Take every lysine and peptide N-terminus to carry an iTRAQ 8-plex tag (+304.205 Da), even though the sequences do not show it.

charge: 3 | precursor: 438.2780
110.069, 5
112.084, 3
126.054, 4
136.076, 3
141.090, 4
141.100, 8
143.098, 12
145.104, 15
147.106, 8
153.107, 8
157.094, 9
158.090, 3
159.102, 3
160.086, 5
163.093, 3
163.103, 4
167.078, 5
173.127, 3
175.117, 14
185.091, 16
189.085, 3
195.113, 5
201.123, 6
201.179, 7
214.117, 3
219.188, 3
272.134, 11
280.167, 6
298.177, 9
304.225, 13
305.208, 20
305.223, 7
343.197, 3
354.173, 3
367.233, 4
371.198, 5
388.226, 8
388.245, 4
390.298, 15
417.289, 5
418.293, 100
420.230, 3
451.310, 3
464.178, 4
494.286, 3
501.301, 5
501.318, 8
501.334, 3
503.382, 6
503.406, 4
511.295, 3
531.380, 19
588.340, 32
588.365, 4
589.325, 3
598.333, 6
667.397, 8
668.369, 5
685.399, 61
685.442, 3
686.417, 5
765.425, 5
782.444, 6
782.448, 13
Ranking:
* LIPPSIVNR | 99%
PTMs: only the fixed ones; Chemical formula: C53[13C]7H105N16[15N]O15; Backbone bonds with an ion: 7 of 8; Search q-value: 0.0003; Source protein: Uncharacterized protein (TEU_08165, A0A097QV02); Position in protein: 621-629; Protein's organism: Thermococcus eurythermalis; Neutral mass: 1311.812 Da; Residues the ladder does not order: V7-N8
Fragment ions: 418.293 [b1], 685.399 [y6], 588.340 [y5], 305.208 [tag ion], 531.380 [b2], 185.091 [int(PS)], 390.298 [a1], 175.117 [y1], 782.448 [y7], 272.134 [y2-NH3], 157.094 [int(PS-CO)], 667.397 [y6-H2O], 388.226 [y3], 501.318 [y4], 503.382 [a2], 201.123 [int(SI)], 765.425 [y7-NH3], 371.198 [y3-NH3], 668.369 [y6-NH3], 214.117 [int(VN)], 173.127 [int(SI-CO)], 343.197 [y6++], 158.090 [y1-NH3]

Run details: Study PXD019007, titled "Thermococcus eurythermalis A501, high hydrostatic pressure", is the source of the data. The sample is from Thermococcus eurythermalis. Sample details: strain: A501; material: cells; medium: Thermococcales rich medium; genome: CP008887-CP008888. The proteins had been digested by trypsin. MS instrument: TripleTOF 5600.